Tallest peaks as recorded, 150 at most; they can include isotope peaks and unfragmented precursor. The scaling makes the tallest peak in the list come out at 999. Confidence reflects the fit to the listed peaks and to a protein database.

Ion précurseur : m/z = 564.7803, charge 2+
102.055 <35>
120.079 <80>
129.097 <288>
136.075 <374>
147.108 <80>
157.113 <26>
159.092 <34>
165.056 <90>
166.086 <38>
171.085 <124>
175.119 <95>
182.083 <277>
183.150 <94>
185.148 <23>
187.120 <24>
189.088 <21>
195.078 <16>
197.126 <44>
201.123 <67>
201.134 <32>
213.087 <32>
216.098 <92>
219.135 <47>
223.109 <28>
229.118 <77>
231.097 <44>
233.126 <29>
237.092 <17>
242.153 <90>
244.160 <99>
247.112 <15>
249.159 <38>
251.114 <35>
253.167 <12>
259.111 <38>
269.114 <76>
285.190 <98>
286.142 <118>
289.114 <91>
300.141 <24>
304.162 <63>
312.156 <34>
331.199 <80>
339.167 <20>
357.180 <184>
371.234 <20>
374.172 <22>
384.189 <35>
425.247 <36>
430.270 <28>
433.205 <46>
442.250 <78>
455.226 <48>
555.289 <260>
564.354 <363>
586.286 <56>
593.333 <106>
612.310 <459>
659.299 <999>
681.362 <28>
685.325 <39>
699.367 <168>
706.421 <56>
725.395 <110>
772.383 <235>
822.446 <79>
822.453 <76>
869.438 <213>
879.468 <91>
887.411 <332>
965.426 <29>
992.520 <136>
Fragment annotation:
m/z 175.12: y1
m/z 304.16: y2
m/z 433.21: y3
m/z 659.30: y5
m/z 772.38: y6
m/z 887.41: y7
m/z 242.15: b3
m/z 357.18: b4
m/z 339.17: b4-H2O
m/z 286.14: int GLD
m/z 102.06: immonium E
Call: AGLDLPEEER [0.99]
Modifications: none
Theoretical neutral mass: 1127.5459 Da
Share of listed intensity explained: 30%
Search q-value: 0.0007
Measured neutral mass: 1127.546 Da
Order taken from the database: A1-L3, P6-E7

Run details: Digestion: trypsin.